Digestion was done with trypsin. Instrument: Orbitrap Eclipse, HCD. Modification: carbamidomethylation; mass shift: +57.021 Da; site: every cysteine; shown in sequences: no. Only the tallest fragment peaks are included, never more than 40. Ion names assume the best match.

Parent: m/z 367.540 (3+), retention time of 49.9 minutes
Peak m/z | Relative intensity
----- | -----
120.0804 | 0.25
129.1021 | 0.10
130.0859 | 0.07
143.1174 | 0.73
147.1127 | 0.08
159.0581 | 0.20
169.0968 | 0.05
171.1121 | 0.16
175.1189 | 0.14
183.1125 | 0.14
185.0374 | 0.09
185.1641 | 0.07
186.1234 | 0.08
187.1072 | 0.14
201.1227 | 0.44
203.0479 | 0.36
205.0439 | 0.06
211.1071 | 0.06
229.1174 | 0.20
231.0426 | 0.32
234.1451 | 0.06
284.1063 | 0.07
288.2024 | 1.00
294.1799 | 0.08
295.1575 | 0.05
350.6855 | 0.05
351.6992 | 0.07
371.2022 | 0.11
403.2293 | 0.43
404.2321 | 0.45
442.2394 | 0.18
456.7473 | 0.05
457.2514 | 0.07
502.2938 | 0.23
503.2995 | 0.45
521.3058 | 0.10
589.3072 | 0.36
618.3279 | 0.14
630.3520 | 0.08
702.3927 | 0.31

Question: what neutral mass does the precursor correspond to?
By the relation M = (m/z − 1.00728) × 3, M is 1099.598 Da.

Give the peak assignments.
120.0804 -> imm. F, 129.1021 -> y1-H2O, 130.0859 -> y1-NH3, 143.1174 -> a2, 147.1127 -> y1, 171.1121 -> b2, 234.1451 -> y2, 295.1575 -> y5^2, 351.6992 -> y6^2, 371.2022 -> y3, 442.2394 -> y4, 456.7473 -> y8-H2O^2, 589.3072 -> y5, 702.3927 -> y6

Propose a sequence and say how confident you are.
AVEVLFAHSK, 0.99